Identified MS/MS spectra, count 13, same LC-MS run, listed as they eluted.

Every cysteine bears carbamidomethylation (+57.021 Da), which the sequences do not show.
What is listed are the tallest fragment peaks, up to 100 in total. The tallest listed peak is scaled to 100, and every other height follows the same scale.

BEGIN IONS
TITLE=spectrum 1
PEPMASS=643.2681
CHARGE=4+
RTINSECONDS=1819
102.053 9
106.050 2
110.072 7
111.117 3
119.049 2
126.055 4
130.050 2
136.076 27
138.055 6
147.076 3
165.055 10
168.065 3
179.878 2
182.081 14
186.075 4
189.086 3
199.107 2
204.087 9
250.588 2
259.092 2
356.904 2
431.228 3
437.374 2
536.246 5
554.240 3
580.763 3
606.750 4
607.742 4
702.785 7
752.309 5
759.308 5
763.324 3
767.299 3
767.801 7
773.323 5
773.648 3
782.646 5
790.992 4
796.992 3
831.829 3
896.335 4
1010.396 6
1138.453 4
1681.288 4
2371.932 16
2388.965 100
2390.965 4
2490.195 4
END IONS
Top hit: SERYSEEEQHEEEEERPTNY
Est. probability: 0.90
Annotation: 102.05 imm(E), 110.07 imm(H), 136.08 imm(Y), 182.08 y1, 189.09 a2, 199.11 PT internal, 259.09 EE internal, 536.25 b4, 702.79 b11^2+, 752.31 b6, 767.30 b12^2+, 796.99 b19^3+, 831.83 b13^2+, 896.34 b14^2+, 1010.40 b8, 1138.45 b9, 2371.93 b19-NH3, 2388.97 b19

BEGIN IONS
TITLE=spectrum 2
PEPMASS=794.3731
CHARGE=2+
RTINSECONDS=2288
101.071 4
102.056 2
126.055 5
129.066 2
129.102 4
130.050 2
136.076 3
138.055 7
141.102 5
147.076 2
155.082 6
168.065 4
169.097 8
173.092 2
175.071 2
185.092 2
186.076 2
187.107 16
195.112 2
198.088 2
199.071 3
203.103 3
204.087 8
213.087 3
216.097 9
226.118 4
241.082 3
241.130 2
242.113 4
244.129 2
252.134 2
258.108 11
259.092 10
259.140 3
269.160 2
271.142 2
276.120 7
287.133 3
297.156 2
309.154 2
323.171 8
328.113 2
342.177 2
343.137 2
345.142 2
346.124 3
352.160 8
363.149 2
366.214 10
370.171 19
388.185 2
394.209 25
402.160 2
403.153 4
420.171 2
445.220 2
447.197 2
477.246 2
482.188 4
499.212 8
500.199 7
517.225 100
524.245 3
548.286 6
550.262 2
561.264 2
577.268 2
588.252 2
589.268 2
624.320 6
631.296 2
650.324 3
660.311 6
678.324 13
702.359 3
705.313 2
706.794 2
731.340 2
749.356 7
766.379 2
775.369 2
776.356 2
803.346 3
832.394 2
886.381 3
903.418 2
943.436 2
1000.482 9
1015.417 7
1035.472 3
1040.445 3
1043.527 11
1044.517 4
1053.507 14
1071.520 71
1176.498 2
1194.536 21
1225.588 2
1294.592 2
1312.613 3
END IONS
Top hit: APPGAPGPGPGSGAPGSQE
Est. probability: 0.99
Annotation: 101.07 imm(Q), 102.06 imm(E), 129.07 GA internal, 130.05 y1-H2O, 141.10 a2, 155.08 PG internal, 169.10 b2, 195.11 PP internal, 198.09 SQ-H2O internal, 216.10 SQ internal, 226.12 PGA internal, 242.11 PGS internal, 252.13 PPG internal, 258.11 y2-H2O, 259.09 y2-NH3, 276.12 y2, 309.15 PGPG internal, 323.17 b4, 345.14 y3-H2O, 346.12 y3-NH3, 363.15 y3, 366.21 a5, 370.17 PGSQ internal, 394.21 b5, 402.16 y4-H2O, 403.15 y4-NH3, 420.17 y4, 477.25 PPGAPG internal, 499.21 y5-H2O, 500.20 y5-NH3, 517.23 y5, 548.29 b7, 588.25 y6, 702.36 b9, 886.38 y10, 1000.48 b13, 1040.45 y12, 1043.53 a14, 1053.51 b14-H2O, 1071.52 b14, 1194.54 y14, 1225.59 b16, 1294.59 b17-H2O, 1312.61 b17

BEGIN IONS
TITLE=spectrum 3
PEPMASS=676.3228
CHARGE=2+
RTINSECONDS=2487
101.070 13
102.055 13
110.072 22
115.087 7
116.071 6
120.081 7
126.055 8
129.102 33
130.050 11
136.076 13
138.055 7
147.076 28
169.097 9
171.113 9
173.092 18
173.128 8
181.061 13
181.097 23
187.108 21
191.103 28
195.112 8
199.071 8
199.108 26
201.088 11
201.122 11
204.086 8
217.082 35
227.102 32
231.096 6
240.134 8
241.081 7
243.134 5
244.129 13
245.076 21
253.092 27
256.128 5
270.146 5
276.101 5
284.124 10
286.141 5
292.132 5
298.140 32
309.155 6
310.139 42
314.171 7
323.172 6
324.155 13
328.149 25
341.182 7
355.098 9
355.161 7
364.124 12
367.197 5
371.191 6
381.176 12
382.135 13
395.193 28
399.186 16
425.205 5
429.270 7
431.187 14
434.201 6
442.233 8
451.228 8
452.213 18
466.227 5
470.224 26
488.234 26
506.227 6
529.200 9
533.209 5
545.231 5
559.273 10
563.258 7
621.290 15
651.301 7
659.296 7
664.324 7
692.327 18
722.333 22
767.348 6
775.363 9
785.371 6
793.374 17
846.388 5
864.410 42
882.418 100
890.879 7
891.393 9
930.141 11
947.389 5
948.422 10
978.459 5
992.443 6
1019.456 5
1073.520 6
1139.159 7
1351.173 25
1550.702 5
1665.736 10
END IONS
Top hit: AAPTEPPEAPEATA
Est. probability: 0.99
Annotation: 102.06 imm(E), 115.09 a2, 173.09 y2-H2O, 191.10 y2, 240.13 b3, 244.13 y3-H2O, 270.15 APT internal, 298.14 PEA internal, 310.14 PTE-H2O internal, 323.17 b4-H2O, 324.16 EPP internal, 328.15 PTE internal, 341.18 b4, 395.19 PPEA internal, 399.19 APTE internal, 425.21 PTEP internal, 442.23 a5, 452.21 b5-H2O, 470.22 b5, 488.23 y5, 559.27 y6, 621.29 PPEAPE internal, 651.30 PTEPPE internal, 664.32 b7, 775.36 b8-H2O, 785.37 y8, 793.37 b8, 864.41 b9, 882.42 y9

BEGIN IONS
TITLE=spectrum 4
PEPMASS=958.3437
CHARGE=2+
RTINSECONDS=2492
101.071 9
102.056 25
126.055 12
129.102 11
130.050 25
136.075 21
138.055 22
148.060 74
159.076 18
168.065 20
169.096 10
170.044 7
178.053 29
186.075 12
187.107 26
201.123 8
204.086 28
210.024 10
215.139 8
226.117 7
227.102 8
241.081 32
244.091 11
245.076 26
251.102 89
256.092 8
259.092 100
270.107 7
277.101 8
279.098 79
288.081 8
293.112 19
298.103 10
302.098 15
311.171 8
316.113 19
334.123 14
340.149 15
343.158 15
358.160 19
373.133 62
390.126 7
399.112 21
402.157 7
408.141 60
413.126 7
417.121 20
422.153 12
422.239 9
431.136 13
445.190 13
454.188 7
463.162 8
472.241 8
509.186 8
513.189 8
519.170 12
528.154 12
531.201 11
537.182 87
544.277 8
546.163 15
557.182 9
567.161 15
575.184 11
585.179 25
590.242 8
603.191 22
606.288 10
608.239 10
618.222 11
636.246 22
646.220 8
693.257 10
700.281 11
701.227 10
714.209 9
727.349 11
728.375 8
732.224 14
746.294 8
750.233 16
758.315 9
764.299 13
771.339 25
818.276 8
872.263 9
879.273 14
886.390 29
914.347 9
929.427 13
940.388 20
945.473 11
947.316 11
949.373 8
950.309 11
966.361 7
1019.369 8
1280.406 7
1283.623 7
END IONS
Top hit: DYEEVGADSAEGDDEGEE
Est. probability: 0.99
Annotation: 102.06 imm(E), 130.05 y1-H2O, 136.08 imm(Y), 148.06 y1, 244.09 GAD internal, 251.10 a2, 259.09 y2-H2O, 277.10 y2, 279.10 b2, 288.08 GDD internal, 302.10 EGD internal, 316.11 y3-H2O, 334.12 y3, 340.15 EEV-H2O internal, 343.16 VGAD internal, 358.16 EEV internal, 373.13 AEGD internal, 390.13 b3-H2O, 408.14 b3, 417.12 EGDD internal, 422.15 YEE internal, 431.14 DEGE internal, 463.16 y4, 509.19 a4, 519.17 b4-H2O, 537.18 b4, 636.25 b5, 693.26 b6, 732.22 y7-H2O, 746.29 b7-H2O, 750.23 y7, 764.30 b7, 879.27 y8, 950.31 y9, 966.36 b9, 1019.37 b10-H2O, 1280.41 y13

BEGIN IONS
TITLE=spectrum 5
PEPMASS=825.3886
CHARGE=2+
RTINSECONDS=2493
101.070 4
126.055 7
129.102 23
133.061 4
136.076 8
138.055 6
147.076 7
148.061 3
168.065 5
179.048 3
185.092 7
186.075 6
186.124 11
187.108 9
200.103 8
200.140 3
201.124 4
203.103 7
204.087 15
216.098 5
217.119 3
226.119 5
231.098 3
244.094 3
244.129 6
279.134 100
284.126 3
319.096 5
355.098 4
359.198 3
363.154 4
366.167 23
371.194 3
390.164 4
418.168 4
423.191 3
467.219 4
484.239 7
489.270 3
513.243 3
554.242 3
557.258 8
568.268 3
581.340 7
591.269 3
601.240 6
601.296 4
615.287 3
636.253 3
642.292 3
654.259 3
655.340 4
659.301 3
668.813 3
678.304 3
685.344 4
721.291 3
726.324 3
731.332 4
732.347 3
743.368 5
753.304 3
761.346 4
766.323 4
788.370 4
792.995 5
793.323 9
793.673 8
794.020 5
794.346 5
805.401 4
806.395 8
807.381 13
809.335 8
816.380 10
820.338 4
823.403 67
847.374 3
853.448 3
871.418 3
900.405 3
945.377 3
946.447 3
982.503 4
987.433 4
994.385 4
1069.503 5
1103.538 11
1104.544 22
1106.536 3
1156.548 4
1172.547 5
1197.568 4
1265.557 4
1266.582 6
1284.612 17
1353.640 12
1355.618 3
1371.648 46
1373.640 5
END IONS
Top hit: AQGKPVSGQESSQSPY
Est. probability: 0.99
Annotation: 101.07 imm(Q), 136.08 imm(Y), 200.10 b2, 226.12 VSG-H2O internal, 244.13 VSG internal, 279.13 y2, 366.17 y3, 390.16 SSQS internal, 581.34 b6, 816.38 precursor-H2O^2+, 853.45 b9, 982.50 b10, 1156.55 b12, 1265.56 y12, 1266.58 b13-H2O, 1284.61 b13, 1353.64 b14-H2O, 1371.65 b14

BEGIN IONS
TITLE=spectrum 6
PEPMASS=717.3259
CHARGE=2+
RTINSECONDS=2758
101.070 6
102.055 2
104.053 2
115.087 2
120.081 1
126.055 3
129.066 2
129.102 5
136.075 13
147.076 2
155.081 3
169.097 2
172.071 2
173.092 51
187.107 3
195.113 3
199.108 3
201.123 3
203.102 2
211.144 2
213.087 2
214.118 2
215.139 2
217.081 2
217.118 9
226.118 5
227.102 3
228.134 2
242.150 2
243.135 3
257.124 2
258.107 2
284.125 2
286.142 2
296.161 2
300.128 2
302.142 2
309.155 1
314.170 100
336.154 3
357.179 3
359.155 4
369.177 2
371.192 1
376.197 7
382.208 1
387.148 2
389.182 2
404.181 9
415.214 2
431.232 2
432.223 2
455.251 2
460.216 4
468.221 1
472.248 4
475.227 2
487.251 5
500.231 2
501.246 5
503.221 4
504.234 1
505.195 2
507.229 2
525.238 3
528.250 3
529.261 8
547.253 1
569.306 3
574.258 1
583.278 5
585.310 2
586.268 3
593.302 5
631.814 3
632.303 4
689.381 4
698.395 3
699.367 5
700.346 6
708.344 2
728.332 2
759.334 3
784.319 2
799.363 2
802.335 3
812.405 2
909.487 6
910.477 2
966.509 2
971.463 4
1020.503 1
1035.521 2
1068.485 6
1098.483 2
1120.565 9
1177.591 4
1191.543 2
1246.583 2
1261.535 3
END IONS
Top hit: GNQPGAGGYPGAAYPG
Est. probability: 0.90
Annotation: 101.07 imm(Q), 136.08 imm(Y), 155.08 y2-H2O, 172.07 b2, 173.09 y2, 300.13 b3, 336.15 y3, 389.18 y4-H2O, 507.23 b6-H2O, 525.24 b6, 632.30 y7, 784.32 b9-H2O, 802.34 b9, 1098.48 b13, 1261.54 b14

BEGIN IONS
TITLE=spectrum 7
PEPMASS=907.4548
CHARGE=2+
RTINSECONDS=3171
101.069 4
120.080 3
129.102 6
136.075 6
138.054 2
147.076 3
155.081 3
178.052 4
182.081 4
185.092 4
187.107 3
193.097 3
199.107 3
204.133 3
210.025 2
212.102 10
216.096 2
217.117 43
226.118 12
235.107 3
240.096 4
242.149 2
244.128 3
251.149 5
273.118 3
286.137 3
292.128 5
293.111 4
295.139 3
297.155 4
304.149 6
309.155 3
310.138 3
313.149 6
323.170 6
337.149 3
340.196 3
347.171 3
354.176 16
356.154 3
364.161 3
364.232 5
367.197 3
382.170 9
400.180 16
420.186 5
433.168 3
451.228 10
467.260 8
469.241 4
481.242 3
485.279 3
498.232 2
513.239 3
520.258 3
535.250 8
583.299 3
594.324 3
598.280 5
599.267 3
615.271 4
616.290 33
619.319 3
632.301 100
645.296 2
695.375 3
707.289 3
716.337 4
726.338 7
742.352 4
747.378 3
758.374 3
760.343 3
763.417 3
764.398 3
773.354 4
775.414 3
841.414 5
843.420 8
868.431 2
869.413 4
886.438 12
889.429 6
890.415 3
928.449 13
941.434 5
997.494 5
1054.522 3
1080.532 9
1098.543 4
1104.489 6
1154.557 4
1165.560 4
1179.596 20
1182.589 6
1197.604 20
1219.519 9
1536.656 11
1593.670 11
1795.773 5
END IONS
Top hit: FSGQPQQLPAQPPQQY
Est. probability: 0.90
Annotation: 101.07 imm(Q), 120.08 imm(F), 136.08 imm(Y), 182.08 y1, 235.11 b2, 273.12 SGQ internal, 292.13 b3, 293.11 y2-NH3, 297.16 PAQ internal, 310.14 y2, 323.17 QPP internal, 354.18 QPQ internal, 420.19 b4, 451.23 QPPQ internal, 467.26 PQQL internal, 535.25 y4, 615.27 y5-NH3, 619.32 PAQPPQ internal, 632.30 y5, 645.30 b6, 773.35 b7, 868.43 b8-H2O, 869.41 b8-NH3, 886.44 b8, 928.45 y8, 1054.52 b10, 1165.56 b11-NH3, 1182.59 b11

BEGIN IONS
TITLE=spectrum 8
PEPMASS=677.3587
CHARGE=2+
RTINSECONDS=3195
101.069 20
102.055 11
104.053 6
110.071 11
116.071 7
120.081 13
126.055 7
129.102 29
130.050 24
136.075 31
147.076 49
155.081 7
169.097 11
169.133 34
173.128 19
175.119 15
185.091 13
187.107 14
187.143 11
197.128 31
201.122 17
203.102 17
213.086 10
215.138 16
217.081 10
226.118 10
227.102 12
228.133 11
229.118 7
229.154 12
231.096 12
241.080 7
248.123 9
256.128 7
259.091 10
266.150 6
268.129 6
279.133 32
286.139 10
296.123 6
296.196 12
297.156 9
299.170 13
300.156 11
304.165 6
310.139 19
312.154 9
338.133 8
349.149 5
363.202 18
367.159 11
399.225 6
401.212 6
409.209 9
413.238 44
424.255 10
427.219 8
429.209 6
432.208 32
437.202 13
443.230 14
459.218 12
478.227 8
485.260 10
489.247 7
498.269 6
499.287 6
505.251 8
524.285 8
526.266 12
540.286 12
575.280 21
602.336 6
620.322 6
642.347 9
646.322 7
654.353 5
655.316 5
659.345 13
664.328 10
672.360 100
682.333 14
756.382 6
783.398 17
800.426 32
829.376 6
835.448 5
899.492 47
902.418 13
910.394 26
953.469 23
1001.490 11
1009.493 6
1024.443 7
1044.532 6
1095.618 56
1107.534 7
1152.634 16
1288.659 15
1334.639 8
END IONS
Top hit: EEPVVQPSVVDR
Est. probability: 0.90
Annotation: 102.06 a1, 175.12 y1, 231.10 a2, 241.08 b2-H2O, 259.09 b2, 296.20 PVV internal, 338.13 b3-H2O, 424.26 PVVQ internal, 437.20 b4-H2O, 654.35 y6-H2O, 664.33 b6-H2O, 672.36 y6, 682.33 b6, 783.40 y7-NH3, 800.43 y7, 899.49 y8, 1095.62 y10

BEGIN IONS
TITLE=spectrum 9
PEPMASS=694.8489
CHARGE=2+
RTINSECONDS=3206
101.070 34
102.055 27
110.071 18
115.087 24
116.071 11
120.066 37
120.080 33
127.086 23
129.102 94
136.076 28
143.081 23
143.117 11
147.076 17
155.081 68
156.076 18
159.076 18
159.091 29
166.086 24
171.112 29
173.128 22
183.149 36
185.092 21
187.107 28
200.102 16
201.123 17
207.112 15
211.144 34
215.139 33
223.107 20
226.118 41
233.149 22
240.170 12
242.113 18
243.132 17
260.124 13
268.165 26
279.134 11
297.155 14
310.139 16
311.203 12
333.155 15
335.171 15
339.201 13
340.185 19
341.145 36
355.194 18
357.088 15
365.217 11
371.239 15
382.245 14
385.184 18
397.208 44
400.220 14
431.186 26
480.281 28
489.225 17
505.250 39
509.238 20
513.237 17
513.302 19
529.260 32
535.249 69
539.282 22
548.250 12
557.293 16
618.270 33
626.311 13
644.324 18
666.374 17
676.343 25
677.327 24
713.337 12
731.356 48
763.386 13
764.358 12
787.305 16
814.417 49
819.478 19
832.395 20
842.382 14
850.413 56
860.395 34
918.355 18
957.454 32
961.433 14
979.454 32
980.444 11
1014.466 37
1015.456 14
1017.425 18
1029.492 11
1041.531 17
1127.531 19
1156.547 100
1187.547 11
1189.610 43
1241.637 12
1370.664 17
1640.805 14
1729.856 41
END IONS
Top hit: AAGPLESSGKEEIT
Est. probability: 0.99
Annotation: 102.06 y1-H2O, 115.09 a2, 120.07 y1, 143.08 b2, 200.10 b3, 215.14 y2-H2O, 226.12 AGP internal, 233.15 y2, 268.17 GPL internal, 297.16 b4, 339.20 AGPL internal, 340.19 PLE internal, 397.21 GPLE internal, 505.25 b11-H2O^2+, 539.28 b6, 626.31 b7, 676.34 y6, 713.34 b8, 763.39 y7, 832.40 y8-H2O, 850.41 y8, 961.43 y9-H2O, 979.45 y9, 1156.55 b12

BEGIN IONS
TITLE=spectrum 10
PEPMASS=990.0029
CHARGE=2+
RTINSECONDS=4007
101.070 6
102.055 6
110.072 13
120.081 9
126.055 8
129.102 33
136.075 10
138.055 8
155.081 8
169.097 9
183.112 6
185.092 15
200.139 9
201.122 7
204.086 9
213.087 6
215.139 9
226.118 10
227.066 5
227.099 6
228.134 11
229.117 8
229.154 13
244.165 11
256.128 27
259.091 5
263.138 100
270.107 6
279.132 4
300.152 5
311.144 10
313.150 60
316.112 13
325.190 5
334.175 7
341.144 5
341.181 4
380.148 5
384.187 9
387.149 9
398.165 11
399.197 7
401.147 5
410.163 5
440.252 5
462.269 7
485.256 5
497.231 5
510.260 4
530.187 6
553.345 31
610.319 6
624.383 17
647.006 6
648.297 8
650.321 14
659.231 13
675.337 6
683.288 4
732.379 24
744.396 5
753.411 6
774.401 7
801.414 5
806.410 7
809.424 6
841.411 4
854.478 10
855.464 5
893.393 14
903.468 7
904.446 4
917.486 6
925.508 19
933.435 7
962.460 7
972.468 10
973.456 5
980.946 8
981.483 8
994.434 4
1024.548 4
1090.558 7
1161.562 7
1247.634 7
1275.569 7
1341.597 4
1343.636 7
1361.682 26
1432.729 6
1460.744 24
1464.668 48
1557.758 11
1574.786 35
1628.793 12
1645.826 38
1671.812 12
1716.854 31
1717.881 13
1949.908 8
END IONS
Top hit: [Gln->pyro-Glu]-QAGTSKPLHSSGINVNAAPF
Est. probability: 0.90
Annotation: 101.07 imm(Q), 110.07 imm(H), 120.08 imm(F), 155.08 a2, 263.14 y2, 313.15 a4, 334.18 y3, 341.14 b4, 399.20 NVNA internal, 410.16 b5-H2O, 903.47 b9, 972.47 y10-NH3, 981.48 precursor-NH3^2+, 1247.63 b13, 1361.68 b14, 1460.74 b15, 1557.76 b16-NH3, 1574.79 b16, 1628.79 b17-NH3, 1645.83 b17, 1716.85 b18

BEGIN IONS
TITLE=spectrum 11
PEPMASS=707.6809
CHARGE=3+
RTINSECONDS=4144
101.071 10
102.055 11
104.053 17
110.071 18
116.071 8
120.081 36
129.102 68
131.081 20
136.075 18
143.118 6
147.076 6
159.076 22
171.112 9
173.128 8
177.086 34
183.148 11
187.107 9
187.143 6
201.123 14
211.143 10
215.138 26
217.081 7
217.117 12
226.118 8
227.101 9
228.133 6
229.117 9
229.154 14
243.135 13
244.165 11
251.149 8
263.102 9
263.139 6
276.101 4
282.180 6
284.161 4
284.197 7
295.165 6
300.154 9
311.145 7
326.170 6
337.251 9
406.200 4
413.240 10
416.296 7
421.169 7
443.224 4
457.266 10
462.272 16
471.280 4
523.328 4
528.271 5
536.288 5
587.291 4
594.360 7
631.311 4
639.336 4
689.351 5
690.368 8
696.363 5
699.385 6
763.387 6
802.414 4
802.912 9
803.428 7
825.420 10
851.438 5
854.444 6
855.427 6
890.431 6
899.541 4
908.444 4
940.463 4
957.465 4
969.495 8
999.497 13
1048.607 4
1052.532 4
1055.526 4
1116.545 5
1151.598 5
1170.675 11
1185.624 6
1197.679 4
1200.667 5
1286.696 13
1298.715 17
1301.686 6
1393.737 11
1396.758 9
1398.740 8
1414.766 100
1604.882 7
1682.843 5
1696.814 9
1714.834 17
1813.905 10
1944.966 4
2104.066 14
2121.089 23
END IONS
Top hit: SAFDPLKNQDEINKNVMSA
Est. probability: 0.99
Annotation: 101.07 imm(Q), 102.06 imm(E), 104.05 imm(M), 120.08 imm(F), 131.08 a2, 159.08 b2, 177.09 y2, 421.17 b4, 631.31 b6, 763.39 y7, 802.41 y14^2+, 855.43 b8-H2O, 908.44 y16^2+, 1116.55 b10, 1682.84 y15-H2O, 1696.81 b15-H2O, 1714.83 b15, 1813.91 b16, 1944.97 b17

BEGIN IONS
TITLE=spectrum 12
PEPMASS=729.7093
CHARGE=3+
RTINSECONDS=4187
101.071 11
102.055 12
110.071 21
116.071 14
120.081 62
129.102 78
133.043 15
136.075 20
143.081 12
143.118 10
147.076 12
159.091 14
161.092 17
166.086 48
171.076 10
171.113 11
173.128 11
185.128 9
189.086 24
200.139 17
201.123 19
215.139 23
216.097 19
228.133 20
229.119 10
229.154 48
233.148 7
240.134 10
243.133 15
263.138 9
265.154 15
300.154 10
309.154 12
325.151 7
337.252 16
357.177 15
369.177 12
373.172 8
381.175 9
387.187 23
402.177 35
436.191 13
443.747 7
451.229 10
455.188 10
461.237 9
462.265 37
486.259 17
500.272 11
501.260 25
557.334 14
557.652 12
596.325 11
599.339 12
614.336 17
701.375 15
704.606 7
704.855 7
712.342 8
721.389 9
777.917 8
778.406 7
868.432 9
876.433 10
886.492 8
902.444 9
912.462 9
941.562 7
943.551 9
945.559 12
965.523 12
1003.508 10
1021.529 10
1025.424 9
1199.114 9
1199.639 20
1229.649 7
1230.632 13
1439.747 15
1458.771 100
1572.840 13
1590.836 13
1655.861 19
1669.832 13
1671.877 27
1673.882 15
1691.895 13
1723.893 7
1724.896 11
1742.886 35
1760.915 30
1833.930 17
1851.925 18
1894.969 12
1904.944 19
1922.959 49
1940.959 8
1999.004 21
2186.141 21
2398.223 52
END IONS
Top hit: STGYGSAVKVAKVTPGSTCAVF
Est. probability: 0.90
Annotation: 120.08 imm(F), 133.04 imm(C(cam)), 136.08 imm(Y), 161.09 a2, 166.09 y1, 171.08 b2-H2O, 189.09 b2, 216.10 GSA internal, 265.15 y2, 1021.53 b11, 1572.84 b17-H2O, 1590.84 b17, 1673.88 b18-H2O, 1691.90 b18, 1851.93 b19, 1894.97 a20, 1904.94 b20-H2O, 1922.96 b20

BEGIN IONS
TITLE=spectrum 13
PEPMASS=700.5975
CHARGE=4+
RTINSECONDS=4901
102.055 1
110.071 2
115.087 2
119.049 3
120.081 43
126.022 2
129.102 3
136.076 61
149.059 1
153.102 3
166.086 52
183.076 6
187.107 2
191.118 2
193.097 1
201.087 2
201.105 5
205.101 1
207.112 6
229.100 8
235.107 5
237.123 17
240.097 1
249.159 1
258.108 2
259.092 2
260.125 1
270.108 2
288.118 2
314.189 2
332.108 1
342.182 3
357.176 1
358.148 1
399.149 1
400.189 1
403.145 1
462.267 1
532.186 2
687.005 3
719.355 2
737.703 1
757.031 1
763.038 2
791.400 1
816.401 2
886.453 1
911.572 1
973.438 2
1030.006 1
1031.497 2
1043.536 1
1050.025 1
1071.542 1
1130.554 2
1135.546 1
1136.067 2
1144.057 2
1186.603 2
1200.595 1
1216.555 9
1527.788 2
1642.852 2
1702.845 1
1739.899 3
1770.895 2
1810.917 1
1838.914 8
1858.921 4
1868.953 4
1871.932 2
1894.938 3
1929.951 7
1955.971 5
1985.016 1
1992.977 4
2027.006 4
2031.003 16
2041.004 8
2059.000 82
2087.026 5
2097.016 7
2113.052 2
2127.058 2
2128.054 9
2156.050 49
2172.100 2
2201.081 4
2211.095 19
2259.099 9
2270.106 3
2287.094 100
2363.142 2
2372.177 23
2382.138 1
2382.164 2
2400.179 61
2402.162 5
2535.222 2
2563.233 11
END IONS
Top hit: [Acetyl]-SASEDVWRKDLKMIHGYPMIYAF
Est. probability: 0.99
Annotation: 102.06 a1, 110.07 imm(H), 120.08 imm(F), 136.08 imm(Y), 166.09 y1, 183.08 b2-H2O, 201.09 b2, 201.11 PM-CO internal, 207.11 YA-CO internal, 229.10 PM internal, 235.11 YA internal, 237.12 y2, 260.13 a3, 270.11 b3-H2O, 288.12 b3, 332.11 SED internal, 342.18 PMI internal, 358.15 HGY internal, 399.15 b4-H2O, 400.19 y3, 403.15 ASED internal, 532.19 b5, 687.01 b17^3+, 719.36 b18^3+, 763.04 b19^3+, 973.44 b8, 1030.01 b17^2+, 1135.55 b19-NH3^2+, 1144.06 b19^2+, 1200.60 b20^2+, 1216.56 b10, 1810.92 a15, 1838.91 b15, 2031.00 a17, 2041.00 b17-H2O, 2059.00 b17, 2128.05 a18, 2156.05 b18, 2259.10 a19, 2287.09 b19, 2372.18 a20, 2382.16 b20-H2O, 2400.18 b20, 2563.23 b21

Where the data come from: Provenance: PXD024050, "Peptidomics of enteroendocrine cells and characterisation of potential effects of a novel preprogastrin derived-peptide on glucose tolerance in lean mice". Organism of origin: Mus musculus. Proteolytic digestion was not part of the sample preparation. Instrument of acquisition: Q Exactive.